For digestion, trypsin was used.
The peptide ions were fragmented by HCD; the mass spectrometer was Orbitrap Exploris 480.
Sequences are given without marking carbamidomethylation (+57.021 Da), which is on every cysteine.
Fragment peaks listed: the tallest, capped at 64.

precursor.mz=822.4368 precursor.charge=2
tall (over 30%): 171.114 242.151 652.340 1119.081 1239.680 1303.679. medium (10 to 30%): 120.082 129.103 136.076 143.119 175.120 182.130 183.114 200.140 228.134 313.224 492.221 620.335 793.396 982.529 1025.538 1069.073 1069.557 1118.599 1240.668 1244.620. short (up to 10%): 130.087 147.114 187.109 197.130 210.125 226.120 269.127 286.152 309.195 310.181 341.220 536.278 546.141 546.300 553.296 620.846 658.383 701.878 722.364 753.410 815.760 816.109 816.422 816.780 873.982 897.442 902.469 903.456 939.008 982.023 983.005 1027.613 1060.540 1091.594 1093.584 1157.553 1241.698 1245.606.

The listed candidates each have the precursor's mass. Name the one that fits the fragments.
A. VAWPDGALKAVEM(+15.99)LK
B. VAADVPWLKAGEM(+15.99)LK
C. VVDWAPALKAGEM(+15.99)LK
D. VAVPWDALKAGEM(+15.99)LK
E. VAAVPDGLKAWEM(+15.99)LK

E
How many b and y ions match? 3 for A, 8 for B, 2 for C, 5 for D and 13 for E.

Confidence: 0.90
Annotated peaks: y1-H2O (129.10), y1-NH3 (130.09), a2 (143.12), y1 (147.11), b2 (171.11), b3 (242.15), a4 (313.22), b4 (341.22), y4 (536.28), y9++ (546.30), b6 (553.30), y11++ (652.34), y12++ (701.88), y5 (722.36), y6 (793.40), y9 (1091.59), y11-CH4SO (1239.68), y11 (1303.68)